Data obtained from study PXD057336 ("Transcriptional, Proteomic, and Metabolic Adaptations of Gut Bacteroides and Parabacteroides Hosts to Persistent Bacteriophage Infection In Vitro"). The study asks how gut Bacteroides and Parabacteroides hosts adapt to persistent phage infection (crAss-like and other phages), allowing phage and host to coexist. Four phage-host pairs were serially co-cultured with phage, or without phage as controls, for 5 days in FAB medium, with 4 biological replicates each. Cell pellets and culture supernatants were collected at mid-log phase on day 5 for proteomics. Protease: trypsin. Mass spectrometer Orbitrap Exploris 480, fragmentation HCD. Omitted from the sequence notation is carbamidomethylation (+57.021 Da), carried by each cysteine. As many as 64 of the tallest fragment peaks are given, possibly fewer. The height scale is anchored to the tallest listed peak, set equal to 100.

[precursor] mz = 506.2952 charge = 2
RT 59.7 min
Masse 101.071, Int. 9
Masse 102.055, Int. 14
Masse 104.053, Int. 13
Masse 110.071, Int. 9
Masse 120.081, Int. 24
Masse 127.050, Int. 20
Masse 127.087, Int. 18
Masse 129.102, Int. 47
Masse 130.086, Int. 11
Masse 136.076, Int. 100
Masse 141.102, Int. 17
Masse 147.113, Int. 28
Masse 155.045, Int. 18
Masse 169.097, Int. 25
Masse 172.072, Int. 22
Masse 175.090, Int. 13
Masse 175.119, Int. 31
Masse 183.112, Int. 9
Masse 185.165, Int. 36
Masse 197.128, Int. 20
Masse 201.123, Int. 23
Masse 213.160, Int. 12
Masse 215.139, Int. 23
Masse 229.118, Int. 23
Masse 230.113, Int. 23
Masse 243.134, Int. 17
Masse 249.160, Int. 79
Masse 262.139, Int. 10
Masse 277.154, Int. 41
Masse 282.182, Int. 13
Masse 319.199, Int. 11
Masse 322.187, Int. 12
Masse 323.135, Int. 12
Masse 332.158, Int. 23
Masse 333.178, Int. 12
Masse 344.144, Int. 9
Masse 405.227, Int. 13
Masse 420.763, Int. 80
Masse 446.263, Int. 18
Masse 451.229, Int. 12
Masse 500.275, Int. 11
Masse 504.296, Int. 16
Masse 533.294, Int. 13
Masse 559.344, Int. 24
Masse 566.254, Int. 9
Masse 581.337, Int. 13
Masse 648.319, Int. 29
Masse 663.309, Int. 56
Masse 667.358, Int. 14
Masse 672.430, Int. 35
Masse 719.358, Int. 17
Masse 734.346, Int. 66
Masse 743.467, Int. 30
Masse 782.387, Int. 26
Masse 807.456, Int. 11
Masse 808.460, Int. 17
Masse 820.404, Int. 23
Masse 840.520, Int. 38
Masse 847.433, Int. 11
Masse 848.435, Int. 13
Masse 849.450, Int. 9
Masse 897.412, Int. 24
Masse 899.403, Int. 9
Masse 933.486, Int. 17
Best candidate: GNPALILADK
P(correct): 0.95
Modified residues: none | Molecular formula: C45H78N12O14 | Calculated mass: 1010.5760 Da | Mass error: -0.2 ppm | Intensity explained: 27% | Bond coverage: 8 of 9 | Order taken from the database: G1-N2
Assignments:
Masse 101.071, Int. 9 <none>
Masse 102.055, Int. 14 <none>
Masse 104.053, Int. 13 <none>
Masse 110.071, Int. 9 <none>
Masse 120.081, Int. 24 <none>
Masse 127.050, Int. 20 <none>
Masse 127.087, Int. 18 <none>
Masse 129.102, Int. 47 <y1-H2O>
Masse 130.086, Int. 11 <y1-NH3>
Masse 136.076, Int. 100 <none>
Masse 141.102, Int. 17 <none>
Masse 147.113, Int. 28 <y1>
Masse 155.045, Int. 18 <b2-NH3>
Masse 169.097, Int. 25 <none>
Masse 172.072, Int. 22 <b2>
Masse 175.090, Int. 13 <none>
Masse 175.119, Int. 31 <none>
Masse 183.112, Int. 9 <none>
Masse 185.165, Int. 36 <none>
Masse 197.128, Int. 20 <none>
Masse 201.123, Int. 23 <none>
Masse 213.160, Int. 12 <none>
Masse 215.139, Int. 23 <none>
Masse 229.118, Int. 23 <none>
Masse 230.113, Int. 23 <none>
Masse 243.134, Int. 17 <none>
Masse 249.160, Int. 79 <none>
Masse 262.139, Int. 10 <y2>
Masse 277.154, Int. 41 <none>
Masse 282.182, Int. 13 <internal PAL>
Masse 319.199, Int. 11 <none>
Masse 322.187, Int. 12 <none>
Masse 323.135, Int. 12 <b4-NH3>
Masse 332.158, Int. 23 <none>
Masse 333.178, Int. 12 <y3>
Masse 344.144, Int. 9 <none>
Masse 405.227, Int. 13 <none>
Masse 420.763, Int. 80 <y8²⁺>
Masse 446.263, Int. 18 <y4>
Masse 451.229, Int. 12 <none>
Masse 500.275, Int. 11 <none>
Masse 504.296, Int. 16 <none>
Masse 533.294, Int. 13 <none>
Masse 559.344, Int. 24 <y5>
Masse 566.254, Int. 9 <none>
Masse 581.337, Int. 13 <none>
Masse 648.319, Int. 29 <none>
Masse 663.309, Int. 56 <none>
Masse 667.358, Int. 14 <none>
Masse 672.430, Int. 35 <y6>
Masse 719.358, Int. 17 <none>
Masse 734.346, Int. 66 <none>
Masse 743.467, Int. 30 <y7>
Masse 782.387, Int. 26 <none>
Masse 807.456, Int. 11 <none>
Masse 808.460, Int. 17 <none>
Masse 820.404, Int. 23 <none>
Masse 840.520, Int. 38 <y8>
Masse 847.433, Int. 11 <none>
Masse 848.435, Int. 13 <none>
Masse 849.450, Int. 9 <none>
Masse 897.412, Int. 24 <none>
Masse 899.403, Int. 9 <none>
Masse 933.486, Int. 17 <none>
Looks chimeric with: IVELELTADEKEK, charge 3, m/z 506.28; its peaks: b2 at 213.160; y4 at 533.294; y5 at 648.319; y6 at 719.358; y7 at 820.404; y8 at 933.486